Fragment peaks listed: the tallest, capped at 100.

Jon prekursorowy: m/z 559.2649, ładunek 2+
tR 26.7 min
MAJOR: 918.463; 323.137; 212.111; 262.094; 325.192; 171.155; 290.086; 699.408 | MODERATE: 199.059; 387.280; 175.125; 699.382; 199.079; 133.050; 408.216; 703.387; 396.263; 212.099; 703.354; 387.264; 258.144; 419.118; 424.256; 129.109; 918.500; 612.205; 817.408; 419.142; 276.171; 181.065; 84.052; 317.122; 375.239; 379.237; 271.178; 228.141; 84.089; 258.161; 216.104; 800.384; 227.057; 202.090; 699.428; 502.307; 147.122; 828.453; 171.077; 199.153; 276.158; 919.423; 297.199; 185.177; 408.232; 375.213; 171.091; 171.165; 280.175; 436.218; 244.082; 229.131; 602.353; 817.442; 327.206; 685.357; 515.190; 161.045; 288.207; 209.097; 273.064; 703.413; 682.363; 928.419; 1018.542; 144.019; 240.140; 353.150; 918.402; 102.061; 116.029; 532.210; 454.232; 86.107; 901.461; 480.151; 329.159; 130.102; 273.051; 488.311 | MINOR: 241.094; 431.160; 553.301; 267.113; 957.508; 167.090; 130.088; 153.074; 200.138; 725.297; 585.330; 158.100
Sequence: C(cam)EEPNLVEK
Conf.: 0.90
Runners-up: n/a
Share of listed intensity explained: 11%
Bond coverage: 6 of 8
Source protein: Elongation factor P (efp, P56004)
Precursor neutral mass: 1116.515 Da
What each peak is:
ion	m/z
y2	276.158
y4	488.311
y5	602.353
y6	699.408
y7	828.453
y8	957.508
b2	290.086
y1-NH3	130.088
y2-H2O	258.144
y5-NH3	585.330
b5-H2O	612.205
b6-H2O	725.297

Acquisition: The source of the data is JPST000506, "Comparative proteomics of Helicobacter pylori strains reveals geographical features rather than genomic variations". The sample: organism: Helicobacter pylori. Digest: trypsin.